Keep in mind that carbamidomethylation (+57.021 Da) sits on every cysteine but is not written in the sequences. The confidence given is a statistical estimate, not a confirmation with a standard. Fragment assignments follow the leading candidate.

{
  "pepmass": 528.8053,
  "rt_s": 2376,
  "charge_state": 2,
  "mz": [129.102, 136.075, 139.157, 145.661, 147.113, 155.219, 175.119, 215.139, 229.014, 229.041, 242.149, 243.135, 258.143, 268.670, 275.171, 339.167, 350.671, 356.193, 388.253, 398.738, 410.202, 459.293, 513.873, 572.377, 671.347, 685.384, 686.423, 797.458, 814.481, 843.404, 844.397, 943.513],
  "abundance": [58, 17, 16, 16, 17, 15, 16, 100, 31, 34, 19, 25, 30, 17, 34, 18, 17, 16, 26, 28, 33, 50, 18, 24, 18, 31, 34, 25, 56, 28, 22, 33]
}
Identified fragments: y1 +K 147.113; y2 +Q 275.171; y3 +L 388.253; y4 +A 459.293; y5 +L 572.377; y6 +N 686.423; y7 +Q 814.481; y8 +E 943.513; b2 +LE 243.135; y1-H2O 129.102; y2-NH3 258.143; y7-NH3 797.458; a2 215.139; int LQ 242.149; int QNL 356.193
Call: LEQNLALQK
Certainty: 99%
Mods: none | Calculated monoisotopic mass: 1055.5975 Da | Error: -1.4 ppm | Share of listed intensity explained: 59% | Bonds covered: 8 of 8 | Taxon: Homo sapiens | Order taken from the database: none

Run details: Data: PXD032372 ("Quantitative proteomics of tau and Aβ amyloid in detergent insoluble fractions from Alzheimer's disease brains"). Sample species: Homo sapiens. Conditions of this sample: material: frontal cortex; clinical group: Alzheimer's disease. Protease: trypsin. Instrument used: Orbitrap Eclipse. Fragmentation used: HCD.